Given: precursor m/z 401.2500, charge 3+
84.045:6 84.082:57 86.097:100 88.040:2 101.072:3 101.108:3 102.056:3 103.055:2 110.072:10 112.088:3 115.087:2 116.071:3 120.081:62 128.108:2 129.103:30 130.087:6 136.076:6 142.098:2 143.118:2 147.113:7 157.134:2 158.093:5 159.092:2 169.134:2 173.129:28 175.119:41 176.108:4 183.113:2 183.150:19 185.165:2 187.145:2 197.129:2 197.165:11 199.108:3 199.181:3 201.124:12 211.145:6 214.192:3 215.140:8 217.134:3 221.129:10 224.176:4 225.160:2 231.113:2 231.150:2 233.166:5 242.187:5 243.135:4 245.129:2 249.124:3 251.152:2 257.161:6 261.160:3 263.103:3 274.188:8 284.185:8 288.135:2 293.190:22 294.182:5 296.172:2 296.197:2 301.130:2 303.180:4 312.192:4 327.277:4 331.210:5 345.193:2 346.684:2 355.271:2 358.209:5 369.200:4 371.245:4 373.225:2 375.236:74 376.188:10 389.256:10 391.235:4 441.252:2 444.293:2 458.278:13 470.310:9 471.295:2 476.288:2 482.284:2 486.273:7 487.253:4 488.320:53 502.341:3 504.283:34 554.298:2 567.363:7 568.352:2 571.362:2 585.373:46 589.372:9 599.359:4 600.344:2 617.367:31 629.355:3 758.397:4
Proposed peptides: {"KLFDLPLTVR": "99%"}
Formula: C57H96N14O14; Share of listed intensity explained: 78%; Cleavages seen: 8 of 9; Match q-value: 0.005; Observed mass: 1200.728 Da
Explained peaks:
mz,ion
86.097,imm L/I
375.236,y3
120.081,imm F
84.082,imm K-NH3
488.320,y4
585.373,y5
175.119,y1
504.283,b4
617.367,b5
173.129,internal TV-CO
293.190,y5(2+)
183.150,internal LP-CO
201.124,internal TV
376.188,internal LFD
389.256,b3
470.310,y4-H2O
589.372,a5
274.188,y2
215.140,internal LT
284.185,y5-H2O(2+)
567.363,y5-H2O
486.273,b4-H2O
257.161,y2-NH3
211.145,internal LP
158.093,y1-NH3
358.209,y3-NH3
233.166,internal LF-CO
242.187,b2
294.182,internal PLT-H2O
371.245,b3-H2O
487.253,b4-NH3
312.192,internal PLT
599.359,b5-H2O
224.176,b2-H2O
214.192,a2
263.103,internal FD
261.160,internal LF
101.108,a1
112.088,imm R-NH3
600.344,b5-NH3
225.160,b2-NH3
568.352,y5-NH3
476.288,a4
187.145,internal LT-CO
197.129,internal LT-H2O
88.040,imm D
471.295,y4-NH3
183.113,internal TV-H2O

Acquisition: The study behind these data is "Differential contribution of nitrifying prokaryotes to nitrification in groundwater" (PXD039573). Sample conditions: material: groundwater filter biomass (0.2 µm); setting: karstic carbonate rock aquifer groundwater; extract: phenol-chloroform protein extract, in-gel tryptic digest. The digestion used trypsin. Fragment spectra were generated by HCD and measured on Q Exactive HF.